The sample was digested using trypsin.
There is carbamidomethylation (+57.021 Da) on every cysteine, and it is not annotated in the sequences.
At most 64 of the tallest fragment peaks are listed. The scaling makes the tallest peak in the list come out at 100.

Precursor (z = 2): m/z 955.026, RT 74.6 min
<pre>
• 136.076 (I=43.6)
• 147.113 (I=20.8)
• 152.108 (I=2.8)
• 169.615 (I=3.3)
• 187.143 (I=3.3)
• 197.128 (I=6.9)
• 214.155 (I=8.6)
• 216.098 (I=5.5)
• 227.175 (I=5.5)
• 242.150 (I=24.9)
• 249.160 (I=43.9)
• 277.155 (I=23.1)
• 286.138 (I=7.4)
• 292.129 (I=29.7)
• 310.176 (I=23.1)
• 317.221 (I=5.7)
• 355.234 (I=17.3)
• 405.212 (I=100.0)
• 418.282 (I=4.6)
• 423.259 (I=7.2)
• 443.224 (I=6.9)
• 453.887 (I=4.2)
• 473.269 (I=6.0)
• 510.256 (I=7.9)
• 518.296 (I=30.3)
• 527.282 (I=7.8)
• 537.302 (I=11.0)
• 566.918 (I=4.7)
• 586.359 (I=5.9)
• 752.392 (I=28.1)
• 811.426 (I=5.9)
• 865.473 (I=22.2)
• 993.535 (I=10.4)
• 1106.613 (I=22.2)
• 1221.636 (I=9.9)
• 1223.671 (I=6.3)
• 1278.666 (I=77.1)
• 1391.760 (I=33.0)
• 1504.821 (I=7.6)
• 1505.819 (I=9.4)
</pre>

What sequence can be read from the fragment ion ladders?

A neutral mass of 1908.037 Da follows from the precursor at m/z 955.026 with charge 2+.

Start at 19.018 (water plus a proton) and follow the y series from the C-terminus:
y1 147.113: +128.095 = K
y2 310.176: +163.063 = Y
y3 423.259: +113.083 = L/I
y4 537.302: +114.043 = N
y6 752.392: +215.090 = a gap, perhaps N + T, or Q + S
y7 865.473: +113.081 = L/I
y8 993.535: +128.062 = Q
y9 1106.613: +113.078 = L/I
y10 1221.636: +115.023 = D
y11 1278.666: +57.030 = G
y12 1391.760: +113.094 = L/I
What is left from the last y ion to MH+: 517.28 = an unresolved gap

b series, N-terminal residue first, counted from a proton (1.007):
b2 277.155: +276.148 = a gap, perhaps L/I + Y
b3 405.212: +128.057 = Q
b4 518.296: +113.084 = L/I

Partial sequence: (276.148 Da)QLLGDLQL(215.090 Da)NLYK. L stands for leucine or isoleucine, which have the same mass.

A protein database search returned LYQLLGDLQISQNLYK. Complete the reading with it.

Gap 276.148 -> LY (276.147)
Gap 215.090 -> SQ (215.091)
Its calculated mass is 1908.036 Da, and the precursor gives 1908.037.

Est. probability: 0.99
Peak assignments: {"136.08": "Y immonium", "147.11": "y1", "214.16": "int(QL-CO)", "216.10": "int(SQ)", "227.18": "int(LL)", "242.15": "int(QL)", "249.16": "a2", "277.16": "b2", "286.14": "int(LGD)", "292.13": "int(YQ)", "310.18": "y2", "355.23": "int(QLL)", "405.21": "b3", "423.26": "y3", "443.22": "int(ISQN)", "518.30": "b4", "537.30": "y4", "752.39": "y6", "865.47": "y7", "993.54": "y8", "1106.61": "y9", "1221.64": "y10", "1278.67": "y11", "1391.76": "y12", "1504.82": "y13", "1505.82": "y13 isotope"}